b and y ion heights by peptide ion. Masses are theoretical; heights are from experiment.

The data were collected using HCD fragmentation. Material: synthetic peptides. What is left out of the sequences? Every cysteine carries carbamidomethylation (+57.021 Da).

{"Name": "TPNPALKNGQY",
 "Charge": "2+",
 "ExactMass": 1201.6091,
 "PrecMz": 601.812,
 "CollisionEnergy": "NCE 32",
 "mz": [182.081, 199.108, 313.151, 445.740, 481.241, 551.288, 594.325, 609.299, 722.383, 793.420, 890.473],
 "ab": [21, 64, 21, 29, 24, 20, 17, 35, 29, 27, 100],
 "annotation": ["y1", "b2", "b3", "y8(2+)", "b5", "y10(2+)", "b6", "y5", "y6", "y7", "y8"]}

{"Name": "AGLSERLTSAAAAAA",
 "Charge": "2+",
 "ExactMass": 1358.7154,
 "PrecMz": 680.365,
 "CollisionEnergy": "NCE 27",
 "mz": [161.092, 232.129, 242.150, 303.166, 329.182, 374.203, 458.248, 493.767, 529.285, 564.804, 600.323, 614.326, 635.841, 727.410, 828.457, 915.489, 986.527, 1057.564, 1128.601, 1199.638],
 "ab": [18, 8, 2, 5, 2, 2, 4, 29, 92, 100, 44, 3, 10, 3, 9, 6, 13, 22, 25, 17],
 "annotation": ["y2", "y3", "b3", "y4", "b4", "y5", "b9(2+)", "b10(2+)", "b11(2+)", "b12(2+)", "b13(2+)", "b6", "b14(2+)", "b7", "b8", "b9", "b10", "b11", "b12", "b13"]}

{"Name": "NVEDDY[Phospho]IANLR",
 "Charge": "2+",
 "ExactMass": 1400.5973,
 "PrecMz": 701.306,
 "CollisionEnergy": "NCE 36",
 "mz": [175.119, 214.119, 288.203, 343.161, 402.246, 472.716, 473.283, 586.367, 829.397, 944.424, 1059.451, 1188.493],
 "ab": [58, 66, 36, 16, 50, 2, 99, 58, 68, 70, 100, 58],
 "annotation": ["y1", "b2", "y2", "b3", "y3", "y7(2+)", "y4", "y5", "y6", "y7", "y8", "y9"]}

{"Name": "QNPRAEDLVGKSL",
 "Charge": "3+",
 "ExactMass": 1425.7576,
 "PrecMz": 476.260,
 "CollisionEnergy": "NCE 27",
 "mz": [132.102, 219.134, 243.109, 252.163, 308.705, 340.162, 347.229, 404.250, 406.188, 462.730, 503.319, 544.309, 592.835, 604.823, 616.403, 648.339, 649.857, 696.342, 731.430, 811.369, 924.453, 1023.522, 1080.543],
 "ab": [10, 22, 17, 14, 5, 4, 9, 83, 5, 4, 62, 3, 100, 1, 10, 4, 15, 2, 6, 8, 7, 3, 2],
 "annotation": ["y1", "y2", "b2", "y5(2+)", "y6(2+)", "b3", "y3", "y4", "b7(2+)", "b8(2+)", "y5", "y10(2+)", "y11(2+)", "b11(2+)", "y6", "b12(2+)", "y12(2+)", "b6", "y7", "b7", "b8", "b9", "b10"]}

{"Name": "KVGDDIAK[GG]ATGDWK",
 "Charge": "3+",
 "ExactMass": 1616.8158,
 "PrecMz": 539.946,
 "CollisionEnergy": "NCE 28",
 "mz": [147.113, 228.171, 333.192, 339.166, 400.219, 448.219, 460.235, 471.256, 495.754, 505.241, 506.775, 515.246, 552.296, 557.299, 606.288, 628.330, 643.323, 677.325, 695.833, 699.367, 736.362, 745.368, 919.463, 941.505, 990.500, 1012.542],
 "ab": [13, 3, 66, 2, 5, 5, 24, 16, 20, 23, 7, 29, 4, 6, 58, 36, 16, 100, 9, 45, 3, 10, 22, 7, 21, 4],
 "annotation": ["y1", "b2", "y2", "y6(2+)", "b4", "y3", "y7(2+)", "b8(2+)", "y8(2+)", "y4", "b9(2+)", "b5", "y9(2+)", "b10(2+)", "y5", "b6", "b12(2+)", "y6", "y12(2+)", "b7", "b13(2+)", "y13(2+)", "y7", "b8", "y8", "b9"]}

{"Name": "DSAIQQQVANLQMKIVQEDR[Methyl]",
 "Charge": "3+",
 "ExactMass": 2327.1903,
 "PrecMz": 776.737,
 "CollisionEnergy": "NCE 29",
 "mz": [189.135, 203.066, 274.103, 304.162, 387.187, 451.259, 515.246, 561.263, 580.808, 637.350, 660.331, 694.372, 729.890, 773.415, 779.424, 834.941, 843.454, 870.432, 901.510, 907.483, 971.512, 1028.054, 1032.551, 1160.609, 1387.736, 1458.773],
 "ab": [10, 8, 70, 10, 24, 3, 4, 12, 4, 4, 18, 19, 59, 16, 50, 19, 61, 4, 9, 79, 100, 25, 10, 8, 3, 3],
 "annotation": ["y1", "b2", "b3", "y2", "b4", "y7(2+)", "b5", "y4", "y9(2+)", "y10(2+)", "y5", "y11(2+)", "y12(2+)", "y6", "y13(2+)", "b15(2+)", "y14(2+)", "b8", "y7", "y15(2+)", "y16(2+)", "y17(2+)", "y8", "y9", "y11", "y12"]}

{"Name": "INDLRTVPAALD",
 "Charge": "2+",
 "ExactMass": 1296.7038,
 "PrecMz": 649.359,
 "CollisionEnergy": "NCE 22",
 "mz": [134.045, 228.134, 247.129, 318.166, 343.161, 406.735, 455.261, 486.256, 490.780, 526.298, 582.840, 585.324, 612.346, 812.462, 842.473, 980.552, 1051.589, 1070.584],
 "ab": [2, 4, 50, 8, 2, 2, 3, 59, 14, 100, 49, 1, 2, 46, 1, 10, 59, 3],
 "annotation": ["y1", "b2", "y2", "y3", "b3", "b7(2+)", "b8(2+)", "y5", "b9(2+)", "b10(2+)", "b11(2+)", "y6", "b5", "b7", "y8", "b9", "b10", "y10"]}

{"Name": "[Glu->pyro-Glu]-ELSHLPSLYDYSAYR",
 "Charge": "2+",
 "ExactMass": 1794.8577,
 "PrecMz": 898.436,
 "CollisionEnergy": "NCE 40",
 "mz": [175.119, 225.123, 312.155, 338.182, 409.219, 449.214, 496.251, 562.298, 659.315, 774.342, 937.405, 1050.489, 1137.521, 1234.574, 1347.658],
 "ab": [19, 2, 1, 7, 4, 100, 6, 9, 55, 5, 6, 4, 8, 79, 8],
 "annotation": ["y1", "b2", "b3", "y2", "y3", "b4", "y4", "b5", "y5", "y6", "y7", "y8", "y9", "y10", "y11"]}